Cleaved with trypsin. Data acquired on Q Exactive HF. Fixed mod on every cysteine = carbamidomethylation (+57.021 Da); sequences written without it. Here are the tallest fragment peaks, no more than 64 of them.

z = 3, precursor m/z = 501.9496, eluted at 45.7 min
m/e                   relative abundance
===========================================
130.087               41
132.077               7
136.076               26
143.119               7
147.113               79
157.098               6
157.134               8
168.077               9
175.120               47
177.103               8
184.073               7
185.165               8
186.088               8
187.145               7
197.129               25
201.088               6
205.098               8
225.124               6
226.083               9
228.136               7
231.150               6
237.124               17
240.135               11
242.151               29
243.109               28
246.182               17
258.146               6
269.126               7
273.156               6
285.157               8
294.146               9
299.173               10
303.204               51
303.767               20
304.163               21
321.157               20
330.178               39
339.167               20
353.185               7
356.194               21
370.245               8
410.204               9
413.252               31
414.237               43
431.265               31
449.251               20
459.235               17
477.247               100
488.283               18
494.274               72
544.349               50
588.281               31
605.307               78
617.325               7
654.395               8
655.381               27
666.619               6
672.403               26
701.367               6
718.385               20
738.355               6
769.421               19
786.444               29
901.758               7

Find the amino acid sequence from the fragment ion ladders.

The precursor m/z of 501.9496 at charge 3+ translates to a neutral mass of 1502.827 Da.

y series, read from the C-terminus, starting from water plus a proton (19.018):
y1 147.113: +128.095 = K
y2 246.182: +99.069 = V
y3 303.204: +57.022 = G
y4 431.265: +128.061 = Q
y5 544.349: +113.084 = L/I
y6 672.403: +128.054 = Q
y7 786.444: +114.041 = N
Going from the last y ion to the whole peptide (MH+): 717.39 = a gap, not read here

Start at 1.007 (a proton) and follow the b series from the N-terminus:
b? 273.156: +272.149 = a gap, not read here
b? 330.178: +57.022 = G
b? 477.247: +147.069 = F
b? 605.307: +128.060 = Q
b? 718.385: +113.078 = L/I

Reading, N- to C-terminus: [272.149]GFQLNQLQGVK (unresolved stretches are given as masses). Read L as L or I.

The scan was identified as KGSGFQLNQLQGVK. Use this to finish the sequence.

KGS accounts for the 272.149 gap (calc. 272.148).
Calculated mass 1502.821 Da; observed 1502.827 Da.

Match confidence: confident
Ions assigned: b5 at 477.247, y1 at 147.113, b6 at 605.307, y3 at 303.204, y5 at 544.349, y4-NH3 at 414.237, y1-NH3 at 130.087, b4 at 330.178, b6-NH3 at 588.281, y4 at 431.265, y4-H2O at 413.252, y7 at 786.444, internal-QL at 242.151, internal-NQ at 243.109, y6-NH3 at 655.381, y6 at 672.403, internal-QLN at 356.194, a5 at 449.251, b7 at 718.385, y7-NH3 at 769.421, b5-H2O at 459.235, y2 at 246.182, internal-LQG at 299.173, internal-QGV at 285.157, internal-QG at 186.088, internal-GF-CO at 177.103, internal-GF at 205.098, internal-LN at 228.136, b7-NH3 at 701.367, internal-GV at 157.098, b3 at 273.156